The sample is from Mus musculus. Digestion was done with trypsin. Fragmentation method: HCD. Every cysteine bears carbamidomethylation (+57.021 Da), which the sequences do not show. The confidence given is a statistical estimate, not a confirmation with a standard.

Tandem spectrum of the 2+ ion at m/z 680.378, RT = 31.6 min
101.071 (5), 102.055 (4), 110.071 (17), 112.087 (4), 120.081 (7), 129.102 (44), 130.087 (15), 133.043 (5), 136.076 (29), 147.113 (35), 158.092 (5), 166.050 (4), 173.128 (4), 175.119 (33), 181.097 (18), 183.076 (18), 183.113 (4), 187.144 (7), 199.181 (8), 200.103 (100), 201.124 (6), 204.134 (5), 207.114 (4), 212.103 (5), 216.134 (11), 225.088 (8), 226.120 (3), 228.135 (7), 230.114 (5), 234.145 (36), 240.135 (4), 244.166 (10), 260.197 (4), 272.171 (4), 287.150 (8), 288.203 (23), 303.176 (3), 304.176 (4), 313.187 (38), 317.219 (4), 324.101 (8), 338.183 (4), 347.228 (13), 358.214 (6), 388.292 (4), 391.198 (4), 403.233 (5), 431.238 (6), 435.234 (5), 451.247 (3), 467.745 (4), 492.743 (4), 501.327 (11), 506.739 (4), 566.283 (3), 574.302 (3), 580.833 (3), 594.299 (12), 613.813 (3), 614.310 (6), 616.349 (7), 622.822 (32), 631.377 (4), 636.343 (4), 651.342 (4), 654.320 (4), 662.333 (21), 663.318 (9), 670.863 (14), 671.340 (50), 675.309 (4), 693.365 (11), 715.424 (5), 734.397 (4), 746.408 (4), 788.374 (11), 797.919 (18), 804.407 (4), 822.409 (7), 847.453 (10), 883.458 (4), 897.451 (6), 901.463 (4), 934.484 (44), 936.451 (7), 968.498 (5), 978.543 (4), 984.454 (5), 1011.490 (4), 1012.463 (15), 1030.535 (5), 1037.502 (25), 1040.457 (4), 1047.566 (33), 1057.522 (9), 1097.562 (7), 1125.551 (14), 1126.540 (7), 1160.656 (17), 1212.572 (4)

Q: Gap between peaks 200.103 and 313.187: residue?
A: Taking the difference yields 113.084, in agreement with leucine or isoleucine (L/I), residue mass 113.084.

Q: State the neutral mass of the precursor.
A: In daltons, 1358.741, from (m/z − 1.00728) × 2.

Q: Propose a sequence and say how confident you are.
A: AQIISTDENKIK
Match probability: 99%
Also possible: none

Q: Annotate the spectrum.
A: imm. Q = 101.071 | imm. E = 102.055 | y1-H2O = 129.102 | y1-NH3 = 130.087 | y1 = 147.113 | b2-NH3 = 183.076 | b2 = 200.103 | y2 = 260.197 | b3 = 313.187 | y3 = 388.292 | y8++ = 467.745 | y10++ = 580.833 | y5 = 631.377 | y11-NH3++ = 636.343 | y6 = 746.408 | y7 = 847.453 | y8 = 934.484 | y9-NH3 = 1030.535 | y9 = 1047.566 | y10 = 1160.656

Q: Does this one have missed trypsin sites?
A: Missed sites: 1, after K10.

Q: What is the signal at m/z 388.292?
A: You are looking at y3 at m/z 388.292, which corresponds to the last 3 residues (KIK), charge 1+.